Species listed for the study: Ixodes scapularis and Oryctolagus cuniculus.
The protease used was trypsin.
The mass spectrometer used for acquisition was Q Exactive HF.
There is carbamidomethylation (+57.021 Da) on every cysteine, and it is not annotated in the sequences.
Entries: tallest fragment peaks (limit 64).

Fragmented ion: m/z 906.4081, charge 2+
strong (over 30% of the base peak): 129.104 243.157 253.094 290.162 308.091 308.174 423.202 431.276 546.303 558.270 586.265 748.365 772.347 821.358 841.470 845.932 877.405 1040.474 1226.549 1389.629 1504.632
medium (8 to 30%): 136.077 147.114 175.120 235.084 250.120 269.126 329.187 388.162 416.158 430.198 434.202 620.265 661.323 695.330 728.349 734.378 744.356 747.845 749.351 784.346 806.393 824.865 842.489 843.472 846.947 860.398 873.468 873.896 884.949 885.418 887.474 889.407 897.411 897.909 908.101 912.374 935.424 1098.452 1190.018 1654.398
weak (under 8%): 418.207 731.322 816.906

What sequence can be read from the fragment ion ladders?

The precursor is at m/z 906.4081, its charge is 2+, and its neutral mass is 1810.802 Da.

The y series goes from the C-terminus, and its starting value is water plus a proton (19.018):
y1 147.114: +128.096 = K
y3 431.276: +284.162 = maybe Q + R; order not shown
y4 546.303: +115.027 = D
y5 661.323: +115.020 = D
y6 748.365: +87.042 = S
y7 877.405: +129.040 = E
y8 1040.474: +163.069 = Y
y9 1226.549: +186.075 = W
y10 1389.629: +163.080 = Y
The last y ion falls 422.18 short of MH+, which corresponds to an unresolved gap

b ladder, starting at 1.007 for a proton, read from the N-terminus:
b? 308.174: +307.167 = an unresolved gap
b? 423.202: +115.028 = D
b? 586.265: +163.063 = Y
b? 772.347: +186.082 = W
b? 935.424: +163.077 = Y

From these steps alone: (307.167 Da)DYWYESDD(284.162 Da)K.

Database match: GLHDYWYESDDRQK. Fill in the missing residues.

Gap 307.167 -> GLH (307.164)
Gap 284.162 -> RQ (284.160)
Total: 1810.791 Da calculated, 1810.802 Da from the precursor.

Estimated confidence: 0.99
Peak assignments: y1+ 147.114, y3+ 431.276, y4+ 546.303, y5+ 661.323, y6+ 748.365, y7+ 877.405, y8+ 1040.474, y9+ 1226.549, y10+ 1389.629, y11+ 1504.632, y12++ 821.358, b3+ 308.174, b4+ 423.202, b5+ 586.265, b6+ 772.347, b7+ 935.424, y1-H2O+ 129.104, y7-H2O++ 430.198, b3-H2O+ 290.162, a5+ 558.270, a6+ 744.356, prec-H2O++ 897.411, prec-NH3++ 897.909, internal-HD 253.094, internal-HDY 416.158, imm(Y) 136.077